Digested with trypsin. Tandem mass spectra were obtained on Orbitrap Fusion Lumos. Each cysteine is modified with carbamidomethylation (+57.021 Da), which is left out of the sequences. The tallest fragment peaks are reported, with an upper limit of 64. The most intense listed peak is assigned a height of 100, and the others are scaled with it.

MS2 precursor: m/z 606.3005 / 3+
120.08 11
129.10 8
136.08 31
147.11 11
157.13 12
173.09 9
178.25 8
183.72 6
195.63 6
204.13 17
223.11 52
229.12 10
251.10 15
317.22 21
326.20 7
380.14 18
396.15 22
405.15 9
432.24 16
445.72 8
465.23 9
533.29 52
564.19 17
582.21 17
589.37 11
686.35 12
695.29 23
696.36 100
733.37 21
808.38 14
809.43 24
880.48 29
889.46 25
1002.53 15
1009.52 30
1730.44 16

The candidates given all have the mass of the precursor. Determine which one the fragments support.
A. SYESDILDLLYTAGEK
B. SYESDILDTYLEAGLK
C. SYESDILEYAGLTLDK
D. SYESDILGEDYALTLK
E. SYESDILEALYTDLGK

Choice E (SYESDILEALYTDLGK). Tally of matched b and y ions: 7 for A, 8 for B, 8 for C, 7 for D and 14 for E.

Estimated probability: 0.99
Assignments: 147.11 -> y1 +K | 204.13 -> y2 +G | 317.22 -> y3 +L | 432.24 -> y4 +D | 533.29 -> y5 +T | 696.36 -> y6 +Y | 809.43 -> y7 +L | 880.48 -> y8 +A | 1009.52 -> y9 +E | 251.10 -> b2 +SY | 380.14 -> b3 +E | 582.21 -> b5 +SD | 695.29 -> b6 +I | 808.38 -> b7 +L | 129.10 -> y1-18 | 564.19 -> b5-18 | 223.11 -> a2 | 229.12 -> int(DI) | 136.08 -> Y immonium